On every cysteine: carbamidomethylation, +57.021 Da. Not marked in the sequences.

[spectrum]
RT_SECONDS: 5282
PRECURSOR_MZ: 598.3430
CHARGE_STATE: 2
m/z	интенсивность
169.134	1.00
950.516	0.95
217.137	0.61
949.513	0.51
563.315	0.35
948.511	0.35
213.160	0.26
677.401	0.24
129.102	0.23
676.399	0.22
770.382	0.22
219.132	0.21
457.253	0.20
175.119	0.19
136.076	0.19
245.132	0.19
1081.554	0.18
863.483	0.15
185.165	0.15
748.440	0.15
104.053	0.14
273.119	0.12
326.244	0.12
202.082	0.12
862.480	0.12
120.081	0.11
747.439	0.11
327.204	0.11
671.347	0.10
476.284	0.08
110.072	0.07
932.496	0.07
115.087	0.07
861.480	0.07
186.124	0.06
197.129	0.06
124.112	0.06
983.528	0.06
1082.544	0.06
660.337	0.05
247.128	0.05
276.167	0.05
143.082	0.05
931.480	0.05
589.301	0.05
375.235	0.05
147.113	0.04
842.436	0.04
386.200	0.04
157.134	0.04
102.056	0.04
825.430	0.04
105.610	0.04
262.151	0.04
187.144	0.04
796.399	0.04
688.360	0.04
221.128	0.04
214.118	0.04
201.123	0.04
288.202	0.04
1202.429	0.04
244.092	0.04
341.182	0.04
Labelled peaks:
  175.12 y(1)
  457.25 y(4)
  671.35 y(6)
  983.53 y(9)
  213.16 b(2)
  327.20 b(3)
  185.17 a(2)
Possible sequences: {"VLNVVVDPQGR": "90%"}
Mods: none
Monoisotopic mass: 1194.6721 Da
Matched intensity: 11%
Cleavages seen: 5 of 10
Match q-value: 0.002
From protein: Receptor-type tyrosine-protein phosphatase R (PTPRR, Q15256)
Observed mass: 1194.671 Da
Looks chimeric with: LMSNALSTVTR, charge 2, m/z 596.82; its peaks: b(2) 245.13, y(2) 276.17, y(3) 375.24, y(4) 476.28, y(5) 563.32, y(6) 676.40, y(7) 747.44, y(8) 861.48, y(9) 948.51

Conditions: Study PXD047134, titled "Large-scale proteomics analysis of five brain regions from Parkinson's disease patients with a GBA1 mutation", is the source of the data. Taxon: Homo sapiens. Sample details: material: brain tissue; clinical group: idiopathic Parkinson's disease. Digestion enzyme: trypsin. Spectra were acquired by HCD fragmentation; the instrument was Q Exactive HF.